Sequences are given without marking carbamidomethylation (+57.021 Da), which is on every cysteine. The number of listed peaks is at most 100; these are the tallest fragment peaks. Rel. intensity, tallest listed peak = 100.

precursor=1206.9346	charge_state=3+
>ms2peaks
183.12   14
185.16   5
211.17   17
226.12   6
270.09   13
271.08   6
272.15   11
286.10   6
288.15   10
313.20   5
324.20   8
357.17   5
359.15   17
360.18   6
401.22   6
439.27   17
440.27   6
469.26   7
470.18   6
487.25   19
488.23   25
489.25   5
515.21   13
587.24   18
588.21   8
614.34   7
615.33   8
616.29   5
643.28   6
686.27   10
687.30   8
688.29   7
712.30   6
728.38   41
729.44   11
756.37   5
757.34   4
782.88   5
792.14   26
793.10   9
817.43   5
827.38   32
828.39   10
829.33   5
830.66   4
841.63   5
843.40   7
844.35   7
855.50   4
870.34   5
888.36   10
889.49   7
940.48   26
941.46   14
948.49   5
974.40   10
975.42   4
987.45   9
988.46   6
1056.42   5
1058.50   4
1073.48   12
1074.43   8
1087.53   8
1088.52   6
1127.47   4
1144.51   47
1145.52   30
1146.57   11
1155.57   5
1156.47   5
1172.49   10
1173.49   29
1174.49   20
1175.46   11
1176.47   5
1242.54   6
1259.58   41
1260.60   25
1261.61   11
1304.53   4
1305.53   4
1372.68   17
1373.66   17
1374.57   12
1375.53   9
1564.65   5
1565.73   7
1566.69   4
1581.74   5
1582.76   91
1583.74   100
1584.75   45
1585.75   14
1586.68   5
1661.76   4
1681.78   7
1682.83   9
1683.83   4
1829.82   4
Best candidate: SSLAQPQMMVVSDVADMFVPLLDGFLVNVNESR[Label:13C(6)15N(4)]
How sure: near certain, 99%
Also possible: none found
Mods: a heavy SILAC label on R33
Chemical formula: C152[13C]6H254N36[15N]4O50S3
Precursor mass error: +0.3 ppm
Bonds covered: 20 of 32
From protein: Protein transport protein Sec24C (SEC24C, P53992)
Species: Homo sapiens
Measured neutral mass: 3617.782 Da
Order not fixed by the main ion series: S1-L3, P6-Q7, S12-F18, P20-L21, L22-D23
Fragment assignments: [(185.16, "y1 +R[Label:13C(6)15N(4)]"), (272.15, "y2 +S"), (401.22, "y3 +E"), (515.21, "y4 +N"), (614.34, "y5 +V"), (728.38, "y6 +N"), (827.38, "y7 +V"), (940.48, "y8 +L"), (1087.53, "y9 +F"), (1144.51, "y10 +G"), (1372.68, "y12 +LD"), (1582.76, "y14 +PL"), (792.14, "y14(2+)"), (1681.78, "y15 +V"), (841.63, "y15(2+)"), (288.15, "b3 +SSL"), (359.15, "b4 +A"), (487.25, "b5 +Q"), (712.30, "b7 +PQ"), (843.40, "b8 +M"), (974.40, "b9 +M"), (1172.49, "b11 +VV"), (1127.47, "y10-17"), (1565.73, "y14-17"), (270.09, "b3-18"), (469.26, "b5-18"), (1056.42, "b10-17"), (1155.57, "b11-17"), (1058.50, "b20-18(2+)"), (1073.48, "b10 or y19(2+)"), (1259.58, "y11 or b12"), (360.18, "b4 M+1"), (729.44, "y6 M+1"), (828.39, "y7 M+1"), (941.46, "y8 M+1"), (975.42, "b9 M+1"), (1088.52, "y9 M+1"), (1145.52, "y10 M+1"), (1373.66, "y12 M+1"), (1583.74, "y14 M+1")]

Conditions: Material from Homo sapiens was analysed. What were the spectra measured on? Orbitrap Fusion. Fragment m/z values are accurate only to about 0.5.